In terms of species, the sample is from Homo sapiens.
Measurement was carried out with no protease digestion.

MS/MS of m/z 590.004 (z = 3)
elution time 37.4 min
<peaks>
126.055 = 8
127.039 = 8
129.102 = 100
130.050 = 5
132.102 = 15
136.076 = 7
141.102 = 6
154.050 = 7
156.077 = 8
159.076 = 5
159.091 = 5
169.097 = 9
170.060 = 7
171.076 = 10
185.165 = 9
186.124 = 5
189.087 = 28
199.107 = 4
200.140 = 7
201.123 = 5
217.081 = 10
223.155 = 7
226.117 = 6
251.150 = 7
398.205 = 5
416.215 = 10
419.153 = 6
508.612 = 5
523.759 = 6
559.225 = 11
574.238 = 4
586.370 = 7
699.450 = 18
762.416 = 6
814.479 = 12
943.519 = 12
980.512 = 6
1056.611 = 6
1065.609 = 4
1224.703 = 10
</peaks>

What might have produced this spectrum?
SEKAKPALEDLRQGLL (99%)

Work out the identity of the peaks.
* 132.102 = y1
* 586.370 = y5
* 699.450 = y6
* 814.479 = y7
* 943.519 = y8
* 1056.611 = y9
* 1224.703 = y11
* 217.081 = b2
* 416.215 = b4
* 762.416 = b14++
* 398.205 = b4-H2O
* 189.087 = a2

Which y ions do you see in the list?
y1, y5, y6, y7, y8, y9 and y11.

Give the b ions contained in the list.
b2, b4 and b14.

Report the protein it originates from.
Apolipoprotein A-I (APOA1, P02647), residues 228 to 243.